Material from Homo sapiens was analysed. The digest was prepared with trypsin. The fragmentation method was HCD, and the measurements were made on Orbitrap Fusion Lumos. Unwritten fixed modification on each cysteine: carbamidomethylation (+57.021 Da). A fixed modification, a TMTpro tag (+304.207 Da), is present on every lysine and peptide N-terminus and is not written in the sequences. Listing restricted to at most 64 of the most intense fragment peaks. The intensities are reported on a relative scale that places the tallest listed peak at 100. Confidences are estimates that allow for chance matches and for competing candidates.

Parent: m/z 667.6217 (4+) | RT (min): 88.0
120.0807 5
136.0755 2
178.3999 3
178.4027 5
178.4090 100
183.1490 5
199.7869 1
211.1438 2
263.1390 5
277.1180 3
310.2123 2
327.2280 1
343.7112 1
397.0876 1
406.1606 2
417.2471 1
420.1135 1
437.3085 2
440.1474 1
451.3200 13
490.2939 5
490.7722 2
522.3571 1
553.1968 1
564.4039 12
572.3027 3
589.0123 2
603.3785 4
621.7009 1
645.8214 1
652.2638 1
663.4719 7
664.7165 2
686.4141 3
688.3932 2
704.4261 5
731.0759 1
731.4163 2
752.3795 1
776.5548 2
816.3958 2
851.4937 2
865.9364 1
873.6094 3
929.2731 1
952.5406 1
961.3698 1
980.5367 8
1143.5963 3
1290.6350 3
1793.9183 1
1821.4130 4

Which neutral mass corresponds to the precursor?
It is 2666.458 Da, since (m/z − 1.00728) × 4 gives that value.

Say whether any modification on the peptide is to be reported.
Yes. Reportable: oxidation on M8.

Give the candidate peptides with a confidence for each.
ANITFEYM(ox)FEEVPIVIK (confidence 0.99)

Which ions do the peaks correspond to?
120.08	immonium F
136.08	immonium Y
310.21	internal-VPI
406.16	internal-FEE
437.31	y5++
440.15	internal-EYM(ox)
451.32	y1
490.29	b2
553.20	internal-M(ox)FEE
564.40	y2
603.38	b3
663.47	y3
686.41	b4-H2O
704.43	b4
776.55	y4
851.49	b5
873.61	y5
952.54	a6
980.54	b6
1143.60	b7
1290.64	b8

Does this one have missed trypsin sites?
No, none.